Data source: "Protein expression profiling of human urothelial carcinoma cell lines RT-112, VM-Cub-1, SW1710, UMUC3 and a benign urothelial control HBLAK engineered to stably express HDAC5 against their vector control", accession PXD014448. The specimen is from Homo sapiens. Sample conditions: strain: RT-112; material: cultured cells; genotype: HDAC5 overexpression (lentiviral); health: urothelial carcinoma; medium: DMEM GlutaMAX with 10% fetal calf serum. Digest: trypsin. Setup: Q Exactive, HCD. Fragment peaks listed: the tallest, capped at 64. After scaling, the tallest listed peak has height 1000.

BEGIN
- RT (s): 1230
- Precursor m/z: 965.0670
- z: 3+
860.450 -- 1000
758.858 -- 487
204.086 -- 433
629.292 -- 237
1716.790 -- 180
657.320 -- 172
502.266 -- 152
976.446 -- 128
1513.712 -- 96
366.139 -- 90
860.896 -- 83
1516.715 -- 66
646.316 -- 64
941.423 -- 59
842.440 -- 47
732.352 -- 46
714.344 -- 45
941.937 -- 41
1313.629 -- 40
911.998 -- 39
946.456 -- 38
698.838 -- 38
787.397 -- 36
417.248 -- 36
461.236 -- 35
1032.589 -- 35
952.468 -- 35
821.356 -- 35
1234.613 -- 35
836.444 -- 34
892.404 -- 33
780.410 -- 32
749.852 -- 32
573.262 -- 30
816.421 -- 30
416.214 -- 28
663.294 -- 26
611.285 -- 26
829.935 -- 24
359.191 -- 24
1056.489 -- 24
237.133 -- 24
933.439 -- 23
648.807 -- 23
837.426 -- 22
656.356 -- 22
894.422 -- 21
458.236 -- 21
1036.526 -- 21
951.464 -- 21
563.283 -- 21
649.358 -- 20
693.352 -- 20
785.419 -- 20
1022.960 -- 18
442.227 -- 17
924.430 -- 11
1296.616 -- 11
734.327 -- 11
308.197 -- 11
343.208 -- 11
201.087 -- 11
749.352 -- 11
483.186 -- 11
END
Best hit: AEPPLN(HexNAc2Hex6)ASASDQGEK as its M+1 isotope (prob. 90%)
PTMs: an N-glycan of composition HexNAc2Hex6 on N6 | Elemental formula: C114H186N20O66 | Theoretical neutral mass: 2891.1813 Da | Source protein: Hypoxia up-regulated protein 1 (HYOU1, Q9Y4L1) | Position in protein: 926-940 | Taxon: Homo sapiens | Residues whose order the peaks leave open: A1-E2, P3-N6, S10-D11, Q12-K15
Fragment matches:
  461.236 y4+
  663.294 y6+
  734.327 y7+
  821.356 y8+
  892.404 y9+
  1313.629 y13+
  657.320 y13++
  201.087 b2+
  693.352 b7+
  1296.616 y13-NH3+
  648.807 y13-NH3++
  204.086 oxonium HexNAc
  366.139 oxonium HexHexNAc
  1513.712 Y0+
  1716.790 Y1+
  308.197 int(PPL)